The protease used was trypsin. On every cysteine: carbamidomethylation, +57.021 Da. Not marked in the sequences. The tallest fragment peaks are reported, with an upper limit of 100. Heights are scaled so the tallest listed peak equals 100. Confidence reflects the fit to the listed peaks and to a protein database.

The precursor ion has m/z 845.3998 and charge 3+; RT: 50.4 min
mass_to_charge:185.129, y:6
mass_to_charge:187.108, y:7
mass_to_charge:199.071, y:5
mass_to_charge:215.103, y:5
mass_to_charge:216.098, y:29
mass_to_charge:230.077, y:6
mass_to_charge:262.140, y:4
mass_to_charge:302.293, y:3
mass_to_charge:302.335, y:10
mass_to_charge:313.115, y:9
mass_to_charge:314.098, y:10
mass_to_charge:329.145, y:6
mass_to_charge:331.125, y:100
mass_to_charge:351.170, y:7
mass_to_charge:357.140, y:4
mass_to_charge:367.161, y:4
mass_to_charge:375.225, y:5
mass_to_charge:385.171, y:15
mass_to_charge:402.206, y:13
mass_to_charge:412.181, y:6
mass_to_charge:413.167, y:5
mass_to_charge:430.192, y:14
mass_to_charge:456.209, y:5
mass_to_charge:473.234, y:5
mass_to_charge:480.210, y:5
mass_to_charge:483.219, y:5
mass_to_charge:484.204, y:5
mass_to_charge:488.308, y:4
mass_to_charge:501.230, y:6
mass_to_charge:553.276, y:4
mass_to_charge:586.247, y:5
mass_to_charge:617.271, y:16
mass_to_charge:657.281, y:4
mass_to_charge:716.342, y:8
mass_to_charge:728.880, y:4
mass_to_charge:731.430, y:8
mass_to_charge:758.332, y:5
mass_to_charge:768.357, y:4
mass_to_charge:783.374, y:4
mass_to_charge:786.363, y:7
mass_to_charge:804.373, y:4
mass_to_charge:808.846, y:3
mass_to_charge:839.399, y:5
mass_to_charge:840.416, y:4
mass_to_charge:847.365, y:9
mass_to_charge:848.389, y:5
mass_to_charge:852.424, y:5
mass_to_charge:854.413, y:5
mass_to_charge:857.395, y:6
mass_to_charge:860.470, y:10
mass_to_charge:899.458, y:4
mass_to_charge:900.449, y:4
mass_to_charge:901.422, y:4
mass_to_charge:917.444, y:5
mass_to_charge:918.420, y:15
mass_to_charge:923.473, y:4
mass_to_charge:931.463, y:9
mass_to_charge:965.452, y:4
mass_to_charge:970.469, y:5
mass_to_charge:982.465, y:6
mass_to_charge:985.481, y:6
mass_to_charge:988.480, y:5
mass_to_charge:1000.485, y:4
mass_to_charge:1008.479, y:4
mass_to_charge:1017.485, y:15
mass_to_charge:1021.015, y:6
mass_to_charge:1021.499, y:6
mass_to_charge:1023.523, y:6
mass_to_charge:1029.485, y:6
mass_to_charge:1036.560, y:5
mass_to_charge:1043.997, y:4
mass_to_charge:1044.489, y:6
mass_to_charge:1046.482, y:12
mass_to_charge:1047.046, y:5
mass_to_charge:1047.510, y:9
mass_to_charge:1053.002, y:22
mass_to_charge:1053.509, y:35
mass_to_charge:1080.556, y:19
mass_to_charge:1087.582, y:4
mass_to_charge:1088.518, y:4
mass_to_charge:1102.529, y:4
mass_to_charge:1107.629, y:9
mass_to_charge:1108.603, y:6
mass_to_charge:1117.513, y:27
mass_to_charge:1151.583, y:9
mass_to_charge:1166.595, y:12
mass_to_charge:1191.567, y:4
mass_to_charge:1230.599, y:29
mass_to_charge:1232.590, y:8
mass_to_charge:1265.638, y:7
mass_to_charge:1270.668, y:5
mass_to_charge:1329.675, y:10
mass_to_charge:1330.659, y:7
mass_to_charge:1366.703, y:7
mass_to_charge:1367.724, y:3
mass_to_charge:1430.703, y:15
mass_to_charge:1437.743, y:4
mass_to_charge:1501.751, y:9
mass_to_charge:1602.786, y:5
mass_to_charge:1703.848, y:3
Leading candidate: TNDVAGDGTTTATVLAQAMVHEGM(+15.99)K - 0.99
PTMs: oxidation on M24 | Share of listed intensity explained: 62% | Backbone bonds with an ion: 18 of 24 | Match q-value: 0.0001 | Precursor neutral mass: 2533.178 Da | Order not fixed by the main ion series: T1-N2, G6-D7, G8-T9, A18-M19, G23-K25
Fragment matches: {"b3": 331.125, "y10-CH4SO": 1053.509, "y11": 1230.599, "b2": 216.098, "y10": 1117.513, "y21^2": 1053.002, "y5": 617.271, "y20^2": 1017.485, "y8": 918.420, "y13": 1430.703, "b4": 430.192, "y9": 1046.482, "y11-CH4SO": 1166.595, "y12": 1329.675, "b3-NH3": 314.098, "y14": 1501.751, "y18^2": 931.463, "b3-H2O": 313.115, "y6": 716.342, "y3": 351.170, "DV-CO internal": 187.108, "LA internal": 185.129, "NDV internal": 329.145, "ND internal": 230.077, "y21-NH3^2": 1044.489, "b4-H2O": 412.181, "y20-CH4SO^2": 985.481, "b5": 501.230, "y8-CH4SO": 854.413, "y16^2": 852.424, "DV internal": 215.103, "b5-H2O": 483.219, "a5": 473.234, "b5-NH3": 484.204, "y4": 480.210, "b2-NH3": 199.071, "y15": 1602.786, "parent-H2O^3": 839.399, "b4-NH3": 413.167, "y5-CH4SO": 553.276, "y22^2": 1102.529, "y20-H2O^2": 1008.479, "y18-CH4SO^2": 899.458, "y14-CH4SO": 1437.743, "y21-H2O^2": 1043.997, "y16": 1703.848}